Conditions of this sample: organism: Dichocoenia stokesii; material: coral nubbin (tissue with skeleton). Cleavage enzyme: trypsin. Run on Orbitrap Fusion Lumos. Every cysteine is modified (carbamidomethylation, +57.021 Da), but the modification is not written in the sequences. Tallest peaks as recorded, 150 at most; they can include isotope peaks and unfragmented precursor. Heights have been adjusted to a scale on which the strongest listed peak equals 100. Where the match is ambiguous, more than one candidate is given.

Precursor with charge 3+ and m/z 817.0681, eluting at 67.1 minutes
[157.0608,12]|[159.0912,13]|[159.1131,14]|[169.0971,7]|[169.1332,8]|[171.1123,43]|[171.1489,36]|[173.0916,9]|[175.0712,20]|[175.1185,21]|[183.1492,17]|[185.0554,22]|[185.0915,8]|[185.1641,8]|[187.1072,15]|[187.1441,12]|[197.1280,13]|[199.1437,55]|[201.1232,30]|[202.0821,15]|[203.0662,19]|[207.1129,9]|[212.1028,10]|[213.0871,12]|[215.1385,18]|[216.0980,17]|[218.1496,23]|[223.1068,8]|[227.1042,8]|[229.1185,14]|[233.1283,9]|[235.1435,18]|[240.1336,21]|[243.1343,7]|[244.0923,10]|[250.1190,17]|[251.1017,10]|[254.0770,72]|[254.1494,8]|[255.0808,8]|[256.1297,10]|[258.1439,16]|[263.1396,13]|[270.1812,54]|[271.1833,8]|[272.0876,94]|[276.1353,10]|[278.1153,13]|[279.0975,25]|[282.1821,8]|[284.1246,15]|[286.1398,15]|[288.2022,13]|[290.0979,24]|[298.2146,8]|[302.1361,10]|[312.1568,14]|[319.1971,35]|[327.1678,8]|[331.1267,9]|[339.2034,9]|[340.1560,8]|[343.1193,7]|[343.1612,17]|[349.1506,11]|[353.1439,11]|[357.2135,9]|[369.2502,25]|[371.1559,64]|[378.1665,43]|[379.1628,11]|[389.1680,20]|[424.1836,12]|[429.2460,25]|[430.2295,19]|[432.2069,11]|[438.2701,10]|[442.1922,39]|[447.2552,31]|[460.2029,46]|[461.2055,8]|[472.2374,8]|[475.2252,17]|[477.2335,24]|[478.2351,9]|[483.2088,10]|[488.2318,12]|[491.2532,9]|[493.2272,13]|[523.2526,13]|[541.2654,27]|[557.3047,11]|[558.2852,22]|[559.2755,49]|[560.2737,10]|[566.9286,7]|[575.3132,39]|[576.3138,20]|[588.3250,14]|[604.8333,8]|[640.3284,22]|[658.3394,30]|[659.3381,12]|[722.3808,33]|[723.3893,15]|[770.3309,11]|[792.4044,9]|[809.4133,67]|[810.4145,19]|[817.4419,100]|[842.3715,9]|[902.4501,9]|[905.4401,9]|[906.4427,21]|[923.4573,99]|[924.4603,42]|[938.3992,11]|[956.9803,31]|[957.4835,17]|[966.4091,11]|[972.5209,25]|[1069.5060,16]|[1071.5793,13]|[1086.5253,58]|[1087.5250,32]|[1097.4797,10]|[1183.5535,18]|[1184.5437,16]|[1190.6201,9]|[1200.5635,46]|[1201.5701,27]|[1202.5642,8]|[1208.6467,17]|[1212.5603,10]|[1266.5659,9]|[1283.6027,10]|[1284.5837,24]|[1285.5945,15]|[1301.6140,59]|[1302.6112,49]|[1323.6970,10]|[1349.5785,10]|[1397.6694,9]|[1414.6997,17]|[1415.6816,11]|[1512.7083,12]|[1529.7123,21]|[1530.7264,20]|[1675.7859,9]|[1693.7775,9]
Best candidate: DSSVAVVVYDITNYNSFQQTAK - near certain, 99%
Modifications: none | Monoisotopic mass: 2448.1809 Da | Precursor mass error: +0.6 ppm | Share of listed intensity explained: 69% | Backbone bonds with an ion: 18 of 21 | Precursor neutral mass: 2448.182 Da
Ion assignments: 159.11 = int(SV-CO), 169.10 = int(SV-H2O), 171.11 = int(VA), 171.15 = int(VV-CO), 173.09 = int(TA), 175.07 = a2, 185.06 = b2-H2O, 187.11 = int(SV), 187.14 = int(IT-CO), 197.13 = int(IT-H2O), 199.14 = int(VV), 201.12 = y2-NH3, 202.08 = int(NS), 203.07 = b2, 215.14 = int(IT), 216.10 = int(TN), 218.15 = y2, 229.12 = int(DI), 235.14 = int(VY-CO), 240.13 = int(SVA-H2O), 250.12 = int(NY-CO), 251.10 = int(YD-CO), 258.14 = int(SVA), 263.14 = int(VY), 270.18 = int(VAV), 271.18 = int(VAV) M+1, 272.09 = b3-H2O, 276.14 = int(FQ), 278.12 = int(NY), 279.10 = int(YD), 290.10 = b3, 298.21 = int(VVV), 319.20 = y3, 349.15 = int(NSF), 357.21 = int(SVAV), 369.25 = int(VAVV), 371.16 = b4-H2O, 378.17 = int(VYD), 379.16 = int(TNY), 389.17 = b4, 429.25 = y4-H2O, 430.23 = y4-NH3, 432.21 = a5, 442.19 = b5-H2O, 447.26 = y4, 460.20 = b5, 461.21 = b5 M+1, 477.23 = int(VVYD), 478.24 = int(VVYD) M+1, 491.25 = int(VYDI), 493.23 = int(YDIT), 541.27 = b6-H2O, 557.30 = y5-H2O, 558.29 = y5-NH3, 559.28 = b6, 560.27 = b6 M+1, 575.31 = y5, 576.31 = y5 M+1, 640.33 = b7-H2O, 658.34 = b7, 659.34 = b7 M+1, 722.38 = y6, 723.39 = y6 M+1, 809.41 = y7, 810.41 = y7 M+1, 905.44 = y8-H2O, 923.46 = y8, 924.46 = y8 M+1, 1086.53 = y9, 1087.53 = y9 M+1, 1200.56 = y10, 1201.57 = y10 M+1, 1202.56 = y10 M+2, 1283.60 = y11-H2O, 1284.58 = y11-NH3, 1285.59 = y11-NH3 M+1, 1301.61 = y11, 1302.61 = y11 M+1, 1397.67 = y12-NH3, 1414.70 = y12, 1529.71 = y13, 1530.73 = y13 M+1